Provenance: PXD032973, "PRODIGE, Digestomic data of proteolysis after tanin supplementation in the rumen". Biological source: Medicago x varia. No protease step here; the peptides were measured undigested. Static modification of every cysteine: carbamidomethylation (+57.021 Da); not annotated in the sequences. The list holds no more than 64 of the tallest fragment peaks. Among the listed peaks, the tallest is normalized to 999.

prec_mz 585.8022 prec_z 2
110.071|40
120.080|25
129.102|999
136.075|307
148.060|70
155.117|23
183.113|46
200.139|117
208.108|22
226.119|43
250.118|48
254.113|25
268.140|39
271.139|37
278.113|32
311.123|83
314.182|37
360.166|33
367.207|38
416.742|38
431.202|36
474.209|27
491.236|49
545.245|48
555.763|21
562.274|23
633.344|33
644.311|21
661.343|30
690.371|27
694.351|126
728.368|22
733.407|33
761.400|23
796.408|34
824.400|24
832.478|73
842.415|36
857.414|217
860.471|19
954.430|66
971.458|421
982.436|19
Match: AKNYGRAVYE (prob. 90%)
Modified residues: none; Intensity explained: 51%; Cleavages seen: 7 of 9; Precursor neutral mass: 1169.590 Da; Order taken from the database: A1-K2, G5-R6
Annotated peaks: 136.075: immonium Y, 148.060: y1, 183.113: b2-NH3, 200.139: b2, 250.118: internal NY-CO, 278.113: internal NY, 311.123: y2, 314.182: b3, 491.236: internal NYGR, 690.371: b6, 694.351: y6, 733.407: a7, 761.400: b7, 832.478: a8, 857.414: y7, 860.471: b8, 954.430: y8-NH3, 971.458: y8